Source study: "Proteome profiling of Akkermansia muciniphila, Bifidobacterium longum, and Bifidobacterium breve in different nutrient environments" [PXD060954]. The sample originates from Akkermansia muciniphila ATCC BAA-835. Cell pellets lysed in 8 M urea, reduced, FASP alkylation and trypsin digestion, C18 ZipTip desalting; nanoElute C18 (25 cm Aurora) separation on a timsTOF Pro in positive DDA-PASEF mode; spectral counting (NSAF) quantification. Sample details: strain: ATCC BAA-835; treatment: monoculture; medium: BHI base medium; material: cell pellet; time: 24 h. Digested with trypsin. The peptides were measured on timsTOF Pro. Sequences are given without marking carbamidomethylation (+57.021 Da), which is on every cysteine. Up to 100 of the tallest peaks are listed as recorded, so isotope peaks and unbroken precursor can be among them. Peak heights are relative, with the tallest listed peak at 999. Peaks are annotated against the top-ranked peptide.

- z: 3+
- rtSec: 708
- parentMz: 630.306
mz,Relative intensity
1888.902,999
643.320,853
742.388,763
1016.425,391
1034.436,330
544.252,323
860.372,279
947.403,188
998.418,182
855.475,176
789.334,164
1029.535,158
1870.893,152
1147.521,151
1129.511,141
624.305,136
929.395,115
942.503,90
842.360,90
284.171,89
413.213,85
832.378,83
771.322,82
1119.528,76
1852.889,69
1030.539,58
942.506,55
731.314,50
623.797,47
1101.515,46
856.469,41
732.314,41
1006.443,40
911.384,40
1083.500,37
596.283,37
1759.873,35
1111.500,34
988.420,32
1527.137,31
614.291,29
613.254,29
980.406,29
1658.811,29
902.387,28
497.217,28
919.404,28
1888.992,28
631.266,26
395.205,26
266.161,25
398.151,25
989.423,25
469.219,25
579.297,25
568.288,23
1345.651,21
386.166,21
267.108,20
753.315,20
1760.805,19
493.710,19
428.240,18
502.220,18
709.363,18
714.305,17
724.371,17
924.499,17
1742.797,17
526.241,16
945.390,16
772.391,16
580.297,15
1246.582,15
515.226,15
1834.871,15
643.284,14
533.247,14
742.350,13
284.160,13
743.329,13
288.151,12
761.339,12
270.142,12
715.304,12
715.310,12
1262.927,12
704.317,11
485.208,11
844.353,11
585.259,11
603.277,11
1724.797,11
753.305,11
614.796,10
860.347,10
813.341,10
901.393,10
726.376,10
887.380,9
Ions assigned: 284.17 y2+ | 413.21 y3+ | 544.25 y4+ | 643.32 y5+ | 742.39 y6+ | 855.48 y7+ | 428.24 y7++ | 942.51 y8+ | 1029.54 y9+ | 579.30 y11++ | 772.39 y14++ | 1658.81 y15+ | 1759.87 y16+ | 502.22 b4+ | 789.33 b7+ | 860.37 b8+ | 947.40 b9+ | 1034.44 b10+ | 1147.52 b11+ | 1246.58 b12+ | 623.80 b12++ | 1345.65 b13+ | 1742.80 b16+ | 266.16 y2-H2O+ | 395.21 y3-H2O+ | 526.24 y4-H2O+ | 724.37 y6-H2O+ | 924.50 y8-H2O+ | 613.25 b5-H2O+ | 714.31 b6-H2O+ | 771.32 b7-H2O+ | 386.17 b7-H2O++ | 842.36 b8-H2O+ | 929.40 b9-H2O+ | 1016.43 b10-H2O+ | 1129.51 b11-H2O+ | 1724.80 b16-H2O+ | 761.34 a7+ | 832.38 a8+ | 919.40 a9+ | 1006.44 a10+ | 1119.53 a11+ | 624.31 precursor-H2O+++ | 1888.90 precursor+ | 267.11 EH internal | 398.15 MEH internal | 497.22 VMEH internal | 715.30 b6-H2O+ isotope | 715.31 b6-H2O+ isotope | 1030.54 y9+ isotope
First choice: ETDRETGASSLVVMEHK
Estimated probability: 99%
Modified residues: none; Monoisotopic mass: 1887.8996 Da; Intensity explained: 81%; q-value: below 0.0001; Organism: Akkermansia muciniphila; Neutral mass: 1887.896 Da; Order not fixed by the main ion series: E5-T6